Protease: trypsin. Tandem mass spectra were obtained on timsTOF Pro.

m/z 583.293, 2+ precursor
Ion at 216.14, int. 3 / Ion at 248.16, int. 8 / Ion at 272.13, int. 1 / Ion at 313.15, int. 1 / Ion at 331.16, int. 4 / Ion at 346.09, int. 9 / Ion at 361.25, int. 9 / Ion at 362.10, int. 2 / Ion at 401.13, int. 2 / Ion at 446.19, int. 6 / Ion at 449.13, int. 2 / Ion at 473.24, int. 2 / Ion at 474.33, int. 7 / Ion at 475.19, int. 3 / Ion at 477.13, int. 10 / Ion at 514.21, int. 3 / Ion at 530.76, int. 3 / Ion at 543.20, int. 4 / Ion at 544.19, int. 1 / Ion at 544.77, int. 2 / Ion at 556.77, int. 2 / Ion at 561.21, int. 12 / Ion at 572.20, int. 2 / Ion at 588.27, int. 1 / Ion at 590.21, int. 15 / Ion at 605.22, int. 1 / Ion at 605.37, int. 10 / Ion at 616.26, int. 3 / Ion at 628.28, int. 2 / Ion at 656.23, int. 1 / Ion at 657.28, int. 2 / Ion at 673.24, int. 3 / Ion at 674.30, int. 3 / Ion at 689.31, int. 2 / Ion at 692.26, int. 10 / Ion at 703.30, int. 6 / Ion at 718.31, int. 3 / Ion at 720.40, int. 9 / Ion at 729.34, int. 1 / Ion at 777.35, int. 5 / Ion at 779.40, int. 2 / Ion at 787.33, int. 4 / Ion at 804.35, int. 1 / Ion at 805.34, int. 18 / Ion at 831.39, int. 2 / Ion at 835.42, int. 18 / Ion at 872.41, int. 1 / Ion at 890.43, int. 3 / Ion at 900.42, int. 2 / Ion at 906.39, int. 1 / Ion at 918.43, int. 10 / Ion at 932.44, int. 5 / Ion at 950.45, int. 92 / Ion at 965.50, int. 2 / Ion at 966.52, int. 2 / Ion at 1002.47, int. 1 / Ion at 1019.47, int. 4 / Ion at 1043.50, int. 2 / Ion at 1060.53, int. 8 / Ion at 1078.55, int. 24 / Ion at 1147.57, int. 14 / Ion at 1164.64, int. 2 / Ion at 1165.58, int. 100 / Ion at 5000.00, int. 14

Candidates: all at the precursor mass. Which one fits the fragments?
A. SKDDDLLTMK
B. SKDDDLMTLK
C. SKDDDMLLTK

Best fit: C

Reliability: almost certain
Marked peaks:
216.14 → b2
248.16 → y2
313.15 → b3-H2O
331.16 → b3
346.09 → internal-DDD
361.25 → y3
362.10 → internal-DDM
446.19 → b4
473.24 → internal-DMLL
474.33 → y4
475.19 → internal-DDML
477.13 → internal-DDDM
543.20 → b5-H2O
544.19 → b5-NH3
561.21 → b5
605.37 → y5
692.26 → b6
720.40 → y6
777.35 → a7
787.33 → b7-H2O
805.34 → b7
835.42 → y7
890.43 → a8
900.42 → b8-H2O
918.43 → b8
932.44 → y8-H2O
950.45 → y8
1019.47 → b9
1060.53 → y9-H2O
1078.55 → y9
1165.58 → p